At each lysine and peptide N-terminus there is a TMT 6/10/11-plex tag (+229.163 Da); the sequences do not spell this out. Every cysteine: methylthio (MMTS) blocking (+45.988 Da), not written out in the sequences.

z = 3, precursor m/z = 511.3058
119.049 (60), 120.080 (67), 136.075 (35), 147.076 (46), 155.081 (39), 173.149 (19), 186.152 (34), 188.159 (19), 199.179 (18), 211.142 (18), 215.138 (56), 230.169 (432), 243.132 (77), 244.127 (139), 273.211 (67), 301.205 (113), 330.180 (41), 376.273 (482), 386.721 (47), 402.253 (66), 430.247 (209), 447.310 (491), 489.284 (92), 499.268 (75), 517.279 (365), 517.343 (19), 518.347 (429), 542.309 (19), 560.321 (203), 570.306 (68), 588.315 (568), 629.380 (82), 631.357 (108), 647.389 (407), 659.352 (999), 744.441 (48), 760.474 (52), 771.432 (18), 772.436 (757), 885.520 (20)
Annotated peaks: 215.14 (int. IE-CO); 230.17 (whole tag); 243.13 (int. IE); 273.21 (a1); 301.21 (b1); 376.27 (y1); 402.25 (a2); 430.25 (b2); 447.31 (y2); 489.28 (a3); 499.27 (b3-H2O); 517.28 (b3); 518.35 (y3); 560.32 (a4); 570.31 (b4-H2O); 588.32 (b4); 629.38 (y4-H2O); 631.36 (a5); 647.39 (y4); 659.35 (b5); 744.44 (a6); 760.47 (y5); 772.44 (b6); 885.52 (b7)
Putative peptide: AESAALIEAAK
Match confidence: 0.99
Next best: none
Chemical formula: C62[13C]8H120N14[15N]2O21
Theoretical neutral mass: 1530.9023 Da
Intensity explained: 91%

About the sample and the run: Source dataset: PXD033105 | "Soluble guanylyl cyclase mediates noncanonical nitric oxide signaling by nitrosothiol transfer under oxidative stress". The study covers Mus musculus and Rattus norvegicus. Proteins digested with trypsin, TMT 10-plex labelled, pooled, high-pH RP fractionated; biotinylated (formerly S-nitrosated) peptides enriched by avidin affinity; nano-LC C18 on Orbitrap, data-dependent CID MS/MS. Digestion protease: trypsin. MS/MS acquired on Q Exactive HF.